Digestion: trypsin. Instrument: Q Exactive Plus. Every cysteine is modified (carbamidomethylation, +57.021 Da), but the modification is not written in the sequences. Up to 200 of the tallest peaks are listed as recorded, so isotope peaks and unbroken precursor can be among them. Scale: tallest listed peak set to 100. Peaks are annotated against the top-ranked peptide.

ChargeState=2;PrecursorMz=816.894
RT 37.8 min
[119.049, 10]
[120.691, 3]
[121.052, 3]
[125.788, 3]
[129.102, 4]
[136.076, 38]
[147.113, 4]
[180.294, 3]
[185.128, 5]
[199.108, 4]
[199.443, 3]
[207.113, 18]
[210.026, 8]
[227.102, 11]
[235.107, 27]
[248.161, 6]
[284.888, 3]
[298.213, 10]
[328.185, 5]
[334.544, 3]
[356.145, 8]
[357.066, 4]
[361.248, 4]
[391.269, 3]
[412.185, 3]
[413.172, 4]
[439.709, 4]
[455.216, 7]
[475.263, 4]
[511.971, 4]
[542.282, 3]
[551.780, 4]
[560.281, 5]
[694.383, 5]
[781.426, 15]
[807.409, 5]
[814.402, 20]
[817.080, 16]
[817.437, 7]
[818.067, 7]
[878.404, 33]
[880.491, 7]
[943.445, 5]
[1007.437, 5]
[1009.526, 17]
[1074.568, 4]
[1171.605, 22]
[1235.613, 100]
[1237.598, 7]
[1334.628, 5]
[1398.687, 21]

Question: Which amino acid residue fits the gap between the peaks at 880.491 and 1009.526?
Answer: Delta = 129.035; match: glutamate (E) (residue mass 129.043).

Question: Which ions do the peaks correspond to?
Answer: 129.102 [y1-H2O]; 136.076 [immonium Y]; 147.113 [y1]; 199.108 [int PE-CO]; 207.113 [a2]; 227.102 [int PE]; 235.107 [b2]; 248.161 [y2]; 356.145 [int PEE]; 361.248 [y3]; 455.216 [int PEEV]; 694.383 [y6]; 781.426 [y7]; 880.491 [y8]; 1009.526 [y9]; 1074.568 [y10-CH4SO]; 1235.613 [y11]; 1398.687 [y12]

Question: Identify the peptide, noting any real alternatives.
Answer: SFYPEEVSSM[Oxidation]VLTK
Confidence: firm

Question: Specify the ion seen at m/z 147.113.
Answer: The identity of the m/z 147.113 peak is y1: the last residue (K), charge 1+.

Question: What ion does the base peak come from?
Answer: The signal at m/z 1235.613 is annotated y11: the last 11 residues (PEEVSSMVLTK), charge 1+.

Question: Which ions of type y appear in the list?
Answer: y1, y2, y3, y6, y7, y8, y9, y11 and y12.